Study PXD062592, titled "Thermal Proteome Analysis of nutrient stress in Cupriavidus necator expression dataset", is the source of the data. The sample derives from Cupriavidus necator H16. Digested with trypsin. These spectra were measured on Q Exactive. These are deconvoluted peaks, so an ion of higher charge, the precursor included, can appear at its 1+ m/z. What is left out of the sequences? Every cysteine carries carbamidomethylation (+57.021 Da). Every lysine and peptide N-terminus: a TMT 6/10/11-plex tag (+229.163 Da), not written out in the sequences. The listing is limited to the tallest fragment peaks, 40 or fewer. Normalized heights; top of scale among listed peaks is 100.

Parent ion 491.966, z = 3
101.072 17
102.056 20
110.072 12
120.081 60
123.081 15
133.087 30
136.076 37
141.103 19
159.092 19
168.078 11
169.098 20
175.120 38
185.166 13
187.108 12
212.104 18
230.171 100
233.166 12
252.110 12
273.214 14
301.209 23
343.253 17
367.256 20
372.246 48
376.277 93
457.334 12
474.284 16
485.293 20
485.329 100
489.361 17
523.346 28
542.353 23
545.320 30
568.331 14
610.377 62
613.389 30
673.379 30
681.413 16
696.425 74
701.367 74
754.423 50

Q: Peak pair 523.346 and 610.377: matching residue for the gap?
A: Gap of 87.031 observed, consistent with residue mass 87.032 for serine (S).

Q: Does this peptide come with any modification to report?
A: No, none to report.

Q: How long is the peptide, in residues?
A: Residue count: 10.

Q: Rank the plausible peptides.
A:
- AALPNPASFK (confidence 99%)

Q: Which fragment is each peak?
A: 120.081 immonium F, 141.103 PA-CO internal, 169.098 PA internal, 212.104 PN internal, 230.171 intact tag, 273.214 a1, 301.209 b1, 372.246 b2, 376.277 y1, 457.334 a3, 485.329 b3, 523.346 y2, 610.377 y3, 681.413 y4, 696.425 b5